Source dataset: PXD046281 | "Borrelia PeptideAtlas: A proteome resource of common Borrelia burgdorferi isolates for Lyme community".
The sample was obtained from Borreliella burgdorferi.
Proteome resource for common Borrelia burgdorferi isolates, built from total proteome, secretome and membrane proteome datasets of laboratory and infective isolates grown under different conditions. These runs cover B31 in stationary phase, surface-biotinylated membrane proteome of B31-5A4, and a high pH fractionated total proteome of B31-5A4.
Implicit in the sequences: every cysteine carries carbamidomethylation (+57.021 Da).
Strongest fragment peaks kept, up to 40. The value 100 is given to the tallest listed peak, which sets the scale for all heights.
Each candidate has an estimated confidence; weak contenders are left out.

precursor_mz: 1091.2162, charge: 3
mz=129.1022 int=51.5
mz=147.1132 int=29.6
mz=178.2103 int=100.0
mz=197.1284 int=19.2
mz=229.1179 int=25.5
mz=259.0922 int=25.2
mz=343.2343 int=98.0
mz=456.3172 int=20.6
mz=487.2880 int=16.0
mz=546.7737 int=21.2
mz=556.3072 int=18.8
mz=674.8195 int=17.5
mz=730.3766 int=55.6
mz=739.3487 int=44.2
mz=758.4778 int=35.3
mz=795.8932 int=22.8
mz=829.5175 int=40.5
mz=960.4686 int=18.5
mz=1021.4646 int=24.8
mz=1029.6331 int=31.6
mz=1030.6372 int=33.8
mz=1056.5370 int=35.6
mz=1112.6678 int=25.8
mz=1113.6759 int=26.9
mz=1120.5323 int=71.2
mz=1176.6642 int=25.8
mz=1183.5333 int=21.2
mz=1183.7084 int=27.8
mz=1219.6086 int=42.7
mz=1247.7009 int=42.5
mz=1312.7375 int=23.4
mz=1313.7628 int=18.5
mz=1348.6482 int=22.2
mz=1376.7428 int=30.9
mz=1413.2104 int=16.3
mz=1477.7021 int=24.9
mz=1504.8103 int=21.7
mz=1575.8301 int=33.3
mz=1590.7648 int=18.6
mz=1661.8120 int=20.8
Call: unidentified
Neutral mass: 3270.627 Da